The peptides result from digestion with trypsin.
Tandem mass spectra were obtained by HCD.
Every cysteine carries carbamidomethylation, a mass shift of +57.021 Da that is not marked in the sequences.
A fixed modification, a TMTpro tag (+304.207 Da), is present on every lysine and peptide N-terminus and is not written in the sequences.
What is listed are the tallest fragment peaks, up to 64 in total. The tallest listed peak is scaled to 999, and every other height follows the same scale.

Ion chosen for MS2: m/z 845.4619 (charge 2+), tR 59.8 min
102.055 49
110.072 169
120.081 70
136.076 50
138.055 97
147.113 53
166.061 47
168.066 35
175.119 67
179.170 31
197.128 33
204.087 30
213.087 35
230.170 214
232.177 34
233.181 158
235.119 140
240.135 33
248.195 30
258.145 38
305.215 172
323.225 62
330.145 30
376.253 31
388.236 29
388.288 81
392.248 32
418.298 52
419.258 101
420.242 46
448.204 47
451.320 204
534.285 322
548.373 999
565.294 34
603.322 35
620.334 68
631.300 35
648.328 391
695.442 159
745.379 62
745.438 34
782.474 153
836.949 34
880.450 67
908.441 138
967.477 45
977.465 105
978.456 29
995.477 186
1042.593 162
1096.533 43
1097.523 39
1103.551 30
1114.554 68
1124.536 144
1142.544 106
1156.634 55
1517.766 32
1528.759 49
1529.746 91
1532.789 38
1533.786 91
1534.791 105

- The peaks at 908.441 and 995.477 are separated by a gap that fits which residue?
  The peaks are 87.036 apart, matching serine (S) with residue mass 87.032.

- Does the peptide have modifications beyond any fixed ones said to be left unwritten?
  None to report.

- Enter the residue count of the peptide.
  It has 9 residues.

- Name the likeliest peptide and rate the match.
  NDNPYSFPK
How sure: 99%

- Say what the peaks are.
  451.320 y1 +K, 548.373 y2 +P, 695.442 y3 +F, 782.474 y4 +S, 1042.593 y6 +PY, 1156.634 y7 +N, 419.258 b1 +N, 534.285 b2 +D, 648.328 b3 +N, 745.379 b4 +P, 908.441 b5 +Y, 995.477 b6 +S, 1142.544 b7 +F, 631.300 b3-NH3, 977.465 b6-H2O, 978.456 b6-NH3, 1124.536 b7-H2O, 620.334 a3, 880.450 a5, 967.477 a6, 1114.554 a7, 836.949 p-NH3²⁺, 120.081 Imm-F, 136.076 Imm-Y, 305.215 intact tag

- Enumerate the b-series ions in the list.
  b1, b2, b3, b4, b5, b6 and b7.

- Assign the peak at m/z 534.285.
  What appears at m/z 534.285 is b2, namely the first 2 residues (ND), charge 1+.